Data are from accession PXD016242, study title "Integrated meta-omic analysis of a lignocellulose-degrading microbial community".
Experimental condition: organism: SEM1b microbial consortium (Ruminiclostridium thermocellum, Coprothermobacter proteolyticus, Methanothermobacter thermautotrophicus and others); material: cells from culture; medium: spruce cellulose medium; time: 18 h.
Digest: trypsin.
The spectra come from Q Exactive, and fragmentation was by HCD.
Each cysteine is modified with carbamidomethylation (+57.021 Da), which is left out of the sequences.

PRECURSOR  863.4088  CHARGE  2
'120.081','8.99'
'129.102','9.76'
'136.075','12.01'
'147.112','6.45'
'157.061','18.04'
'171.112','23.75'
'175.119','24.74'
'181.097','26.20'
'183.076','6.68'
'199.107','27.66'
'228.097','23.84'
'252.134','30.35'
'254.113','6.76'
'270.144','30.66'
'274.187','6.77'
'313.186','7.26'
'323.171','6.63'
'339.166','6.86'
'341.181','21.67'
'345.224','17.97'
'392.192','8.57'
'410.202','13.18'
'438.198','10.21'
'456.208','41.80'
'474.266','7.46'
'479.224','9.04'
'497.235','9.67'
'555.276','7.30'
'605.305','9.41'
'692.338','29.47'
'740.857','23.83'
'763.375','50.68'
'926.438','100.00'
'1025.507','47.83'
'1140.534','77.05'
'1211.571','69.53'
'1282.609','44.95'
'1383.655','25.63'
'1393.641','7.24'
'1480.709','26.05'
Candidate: SSAPTAADVYASMEAVR
Match probability: 99%
Close rivals: none
Mods: none
Theoretical neutral mass: 1724.8039 Da
Error: -0.5 ppm
Intensity explained: 89%
Bond coverage: 14 of 16
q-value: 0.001
Protein: 8-amino-7-oxononanoate synthase (COPRO5265_1289, B5Y9Z4)
Protein's organism: Coprothermobacter proteolyticus
Peptide ends: one end was not made by the enzyme
Residues whose order the peaks leave open: S1-A3
Explained peaks: y1+ at 175.12, y2+ at 274.19, y3+ at 345.22, y4+ at 474.27, y5+ at 605.31, y6+ at 692.34, y7+ at 763.38, y8+ at 926.44, y9+ at 1025.51, y10+ at 1140.53, y11+ at 1211.57, y12+ at 1282.61, y13+ at 1383.66, y14+ at 1480.71, y14++ at 740.86, b2-H2O+ at 157.06, b3-H2O+ at 228.10, b6-H2O+ at 497.24, AV internal at 171.11, PT-H2O internal at 181.10, PT internal at 199.11, APT-H2O internal at 252.13, APT internal at 270.14, APTA internal at 341.18, PTAAD internal at 456.21, PTAADV internal at 555.28, imm. Y at 136.08